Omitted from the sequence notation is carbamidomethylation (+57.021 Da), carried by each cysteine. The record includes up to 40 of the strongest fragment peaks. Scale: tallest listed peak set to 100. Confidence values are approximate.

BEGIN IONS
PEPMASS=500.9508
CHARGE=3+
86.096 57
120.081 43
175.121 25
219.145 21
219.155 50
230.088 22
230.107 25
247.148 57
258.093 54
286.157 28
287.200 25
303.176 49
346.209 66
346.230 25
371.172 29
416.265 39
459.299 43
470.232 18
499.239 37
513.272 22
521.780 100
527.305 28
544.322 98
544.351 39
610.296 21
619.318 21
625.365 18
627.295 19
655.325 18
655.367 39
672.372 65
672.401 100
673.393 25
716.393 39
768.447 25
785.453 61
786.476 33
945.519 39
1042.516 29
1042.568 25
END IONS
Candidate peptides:
1) VFVLPCIQQIQR (prob. 0.99)
Modifications: only the fixed ones
Monoisotopic mass: 1499.8283 Da
Bond coverage: 9 of 11
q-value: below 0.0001
Source protein: Flotillin-1 (FLOT1, O75955)
Residues: 29-40
Measured neutral mass: 1499.831 Da
Residues whose order the peaks leave open: V1-F2, P5-C6
Assignments:
y8++ 521.780
y4 544.322
b3 346.209
y5 672.372
y6 785.453
b2 247.148
imm. L/I 86.096
int(PC) 258.093
y2 303.176
imm. F 120.081
b4 459.299
y3 416.265
y5-NH3 655.367
b6 716.393
int(PCIQ) 499.239
y2-NH3 286.157
y4-NH3 527.305
y8 1042.568
y1 175.121
y6-NH3 768.447
y8-NH3++ 513.272
int(PCIQQ) 627.295

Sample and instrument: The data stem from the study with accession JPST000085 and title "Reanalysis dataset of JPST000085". Source species: Homo sapiens. The sample: strain: 585A1 induced pluripotent stem cell line; material: cells. Proteolysis was carried out with trypsin. Run on TripleTOF 5600.